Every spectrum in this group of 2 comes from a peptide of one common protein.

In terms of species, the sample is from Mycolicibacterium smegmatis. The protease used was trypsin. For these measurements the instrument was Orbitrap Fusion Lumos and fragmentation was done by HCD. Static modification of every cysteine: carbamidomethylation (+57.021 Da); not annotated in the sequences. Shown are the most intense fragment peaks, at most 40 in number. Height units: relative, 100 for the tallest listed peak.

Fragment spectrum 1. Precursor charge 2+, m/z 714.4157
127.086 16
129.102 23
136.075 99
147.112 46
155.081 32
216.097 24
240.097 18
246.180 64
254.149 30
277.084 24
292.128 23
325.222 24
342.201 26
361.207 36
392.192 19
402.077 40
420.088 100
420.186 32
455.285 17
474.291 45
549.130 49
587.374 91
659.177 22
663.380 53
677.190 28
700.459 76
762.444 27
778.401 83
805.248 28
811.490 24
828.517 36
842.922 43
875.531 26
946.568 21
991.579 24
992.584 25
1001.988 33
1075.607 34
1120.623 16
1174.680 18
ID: GPVVEALVGLGFAAK
Conf.: confident
Other contenders: -
What each peak is:
127.086 16 a2
129.102 23 y1-H2O
136.075 99 none
147.112 46 y1
155.081 32 b2
216.097 24 none
240.097 18 none
246.180 64 none
254.149 30 b3
277.084 24 none
292.128 23 none
325.222 24 none
342.201 26 none
361.207 36 none
392.192 19 none
402.077 40 none
420.088 100 none
420.186 32 none
455.285 17 none
474.291 45 none
549.130 49 none
587.374 91 none
659.177 22 none
663.380 53 y7
677.190 28 none
700.459 76 none
762.444 27 y8
778.401 83 none
805.248 28 none
811.490 24 none
828.517 36 none
842.922 43 none
875.531 26 y9
946.568 21 y10
991.579 24 none
992.584 25 none
1001.988 33 none
1075.607 34 y11
1120.623 16 none
1174.680 18 y12

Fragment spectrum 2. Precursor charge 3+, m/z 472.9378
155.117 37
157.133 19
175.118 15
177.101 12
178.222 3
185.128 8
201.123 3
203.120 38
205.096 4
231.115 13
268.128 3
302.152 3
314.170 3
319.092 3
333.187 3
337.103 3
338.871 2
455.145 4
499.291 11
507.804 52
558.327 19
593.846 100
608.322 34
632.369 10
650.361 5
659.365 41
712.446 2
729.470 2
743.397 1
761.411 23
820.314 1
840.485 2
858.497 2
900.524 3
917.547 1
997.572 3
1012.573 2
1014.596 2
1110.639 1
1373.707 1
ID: VMATPSTLATLRR
Conf.: confident
Other contenders: -
What each peak is:
155.117 37 none
157.133 19 int(LA-CO)
175.118 15 y1
177.101 12 none
178.222 3 none
185.128 8 int(LA)
201.123 3 none
203.120 38 a2
205.096 4 none
231.115 13 b2
268.128 3 none
302.152 3 b3
314.170 3 none
319.092 3 none
333.187 3 none
337.103 3 none
338.871 2 none
455.145 4 none
499.291 11 y9-NH3++
507.804 52 y9++
558.327 19 y10++
593.846 100 y11++
608.322 34 none
632.369 10 none
650.361 5 y12-H2O++
659.365 41 y12++
712.446 2 y6-NH3
729.470 2 y6
743.397 1 none
761.411 23 none
820.314 1 none
840.485 2 none
858.497 2 none
900.524 3 y8-NH3
917.547 1 y8
997.572 3 y9-NH3
1012.573 2 none
1014.596 2 y9
1110.639 1 none
1373.707 1 none

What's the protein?
Holliday junction branch migration complex subunit RuvA (ruvA, A0QWH5).

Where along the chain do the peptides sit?
VMATPSTLATLRR (28-40), GPVVEALVGLGFAAK (149-163).

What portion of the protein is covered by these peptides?
28 of 195 residues covered (14%).